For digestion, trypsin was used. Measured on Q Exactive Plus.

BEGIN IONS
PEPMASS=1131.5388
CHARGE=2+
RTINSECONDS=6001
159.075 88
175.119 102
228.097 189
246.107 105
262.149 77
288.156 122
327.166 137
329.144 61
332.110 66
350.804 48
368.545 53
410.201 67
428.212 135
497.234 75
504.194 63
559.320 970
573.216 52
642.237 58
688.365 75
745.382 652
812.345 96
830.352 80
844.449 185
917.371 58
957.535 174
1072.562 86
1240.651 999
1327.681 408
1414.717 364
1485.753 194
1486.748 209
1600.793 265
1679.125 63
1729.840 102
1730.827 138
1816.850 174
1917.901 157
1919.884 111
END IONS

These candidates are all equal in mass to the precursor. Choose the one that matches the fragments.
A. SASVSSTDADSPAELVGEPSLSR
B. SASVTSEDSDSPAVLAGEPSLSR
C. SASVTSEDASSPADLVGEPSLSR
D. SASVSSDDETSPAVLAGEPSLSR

Choice C, SASVTSEDASSPADLVGEPSLSR.

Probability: 99%
What each peak is:
y1 +R: 175.119
y2 +S: 262.149
y5 +PSL: 559.320
y6 +E: 688.365
y7 +G: 745.382
y8 +V: 844.449
y9 +L: 957.535
y10 +D: 1072.562
y12 +PA: 1240.651
y13 +S: 1327.681
y14 +S: 1414.717
y15 +A: 1485.753
y16 +D: 1600.793
y17 +E: 1729.840
y18 +S: 1816.850
y19 +T: 1917.901
b2 +SA: 159.075
b3 +S: 246.107
b3-H2O: 228.097
b4-H2O: 327.166
b5-H2O: 428.212
b9-H2O: 830.352
SVT internal: 288.156
SED internal: 332.110
y15 13C: 1486.748